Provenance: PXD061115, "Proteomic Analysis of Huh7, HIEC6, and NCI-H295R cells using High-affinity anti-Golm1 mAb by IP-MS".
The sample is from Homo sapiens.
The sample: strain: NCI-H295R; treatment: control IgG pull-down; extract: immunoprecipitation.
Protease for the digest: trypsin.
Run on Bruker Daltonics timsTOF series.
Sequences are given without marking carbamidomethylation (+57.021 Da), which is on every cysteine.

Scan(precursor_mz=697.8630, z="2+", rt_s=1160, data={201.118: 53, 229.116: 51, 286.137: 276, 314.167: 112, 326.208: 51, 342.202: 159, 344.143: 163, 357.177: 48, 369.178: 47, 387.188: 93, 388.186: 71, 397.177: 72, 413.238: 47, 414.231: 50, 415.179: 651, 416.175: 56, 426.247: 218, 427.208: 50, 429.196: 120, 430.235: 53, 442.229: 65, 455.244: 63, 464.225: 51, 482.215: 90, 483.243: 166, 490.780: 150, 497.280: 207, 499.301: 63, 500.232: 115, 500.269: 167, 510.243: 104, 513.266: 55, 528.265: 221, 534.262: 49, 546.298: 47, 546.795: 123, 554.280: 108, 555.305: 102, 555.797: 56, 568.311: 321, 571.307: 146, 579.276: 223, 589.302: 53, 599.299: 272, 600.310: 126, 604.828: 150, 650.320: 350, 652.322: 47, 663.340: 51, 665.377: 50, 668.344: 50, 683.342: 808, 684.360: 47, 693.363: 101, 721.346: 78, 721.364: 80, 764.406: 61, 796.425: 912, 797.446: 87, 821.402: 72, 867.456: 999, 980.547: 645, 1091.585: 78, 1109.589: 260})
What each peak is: 683.342 = y5, 796.425 = y6 +L, 867.456 = y7 +A, 980.547 = y8 +I, 490.780 = y8²⁺, 344.143 = b3 +VDE, 415.179 = b4 +A, 528.265 = b5 +I, 599.299 = b6 +A, 387.188 = a4, 500.269 = a5, 571.307 = a6, 429.196 = int DEAI
Call: VDEAIALFQ[Deamidated]KM[Oxidation]L (prob. 75%)